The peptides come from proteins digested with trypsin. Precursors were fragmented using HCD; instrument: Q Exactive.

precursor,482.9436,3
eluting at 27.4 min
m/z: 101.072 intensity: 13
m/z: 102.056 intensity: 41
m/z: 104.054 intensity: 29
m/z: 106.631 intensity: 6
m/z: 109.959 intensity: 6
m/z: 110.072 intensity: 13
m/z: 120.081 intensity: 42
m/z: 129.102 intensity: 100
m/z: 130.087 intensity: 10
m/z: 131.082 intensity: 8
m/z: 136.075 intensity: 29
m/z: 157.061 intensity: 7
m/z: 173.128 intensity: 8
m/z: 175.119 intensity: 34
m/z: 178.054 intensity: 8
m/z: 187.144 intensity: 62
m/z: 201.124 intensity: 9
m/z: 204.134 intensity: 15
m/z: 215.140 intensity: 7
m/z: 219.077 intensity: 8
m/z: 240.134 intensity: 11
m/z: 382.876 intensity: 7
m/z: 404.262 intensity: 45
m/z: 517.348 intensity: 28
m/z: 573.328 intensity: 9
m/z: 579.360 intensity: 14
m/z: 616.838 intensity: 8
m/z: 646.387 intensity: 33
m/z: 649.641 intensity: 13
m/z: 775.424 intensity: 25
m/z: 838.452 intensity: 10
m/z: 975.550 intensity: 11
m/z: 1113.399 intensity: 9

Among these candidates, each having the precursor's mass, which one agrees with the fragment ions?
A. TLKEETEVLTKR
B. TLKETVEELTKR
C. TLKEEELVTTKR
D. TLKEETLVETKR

B fits best. b and y ion matches: 6 for A, 9 for B, 5 for C and 5 for D.

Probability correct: 99%
Fragment assignments: 102.06: immonium E, 175.12: y1, 187.14: a2, 215.14: b2, 404.26: y3, 517.35: y4, 573.33: b5, 616.84: y10++, 646.39: y5, 775.42: y6, 975.55: y8